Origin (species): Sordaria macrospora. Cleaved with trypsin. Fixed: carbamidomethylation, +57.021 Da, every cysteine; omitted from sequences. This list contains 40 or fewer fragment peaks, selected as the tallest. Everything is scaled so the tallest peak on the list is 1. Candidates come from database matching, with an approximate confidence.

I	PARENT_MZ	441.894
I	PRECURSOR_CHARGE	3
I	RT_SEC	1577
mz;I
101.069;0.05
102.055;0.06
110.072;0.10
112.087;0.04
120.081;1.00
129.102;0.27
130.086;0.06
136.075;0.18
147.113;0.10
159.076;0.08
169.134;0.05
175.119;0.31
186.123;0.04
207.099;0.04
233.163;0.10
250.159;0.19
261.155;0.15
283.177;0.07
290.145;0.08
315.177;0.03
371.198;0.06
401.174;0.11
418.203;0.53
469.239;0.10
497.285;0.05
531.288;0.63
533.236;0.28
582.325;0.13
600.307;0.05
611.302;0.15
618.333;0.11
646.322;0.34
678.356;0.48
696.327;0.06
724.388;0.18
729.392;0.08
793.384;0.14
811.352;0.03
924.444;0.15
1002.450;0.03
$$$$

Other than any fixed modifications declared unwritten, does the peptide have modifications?
Yes, this peptide has oxidation on M2.

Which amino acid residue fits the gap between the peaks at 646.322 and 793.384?
The distance between the peaks is 147.062, which fits the residue mass of phenylalanine (F), 147.068.

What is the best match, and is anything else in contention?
{"KM[+15.9949]AGEIFLQDR": "99%"}

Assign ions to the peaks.
y1 +R (175.119) | y2 +D (290.145) | y3 +Q (418.203) | y4 +L (531.288) | y5 +F (678.356) | b5 (533.236) | b6 +I (646.322) | b7 +F (793.384) | y3-NH3 (401.174) | b3-CH4SO (283.177) | b5-CH4SO (469.239) | b6-CH4SO (582.325) | b7-CH4SO (729.392) | Imm-Q (101.069) | Imm-E (102.055) | Imm-R-NH3 (112.087) | Imm-F (120.081)

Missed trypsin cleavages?
missed=1; after K1.

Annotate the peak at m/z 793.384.
mz=793.384; ion=b7; description=the first 7 residues (KMAGEIF), charge 1+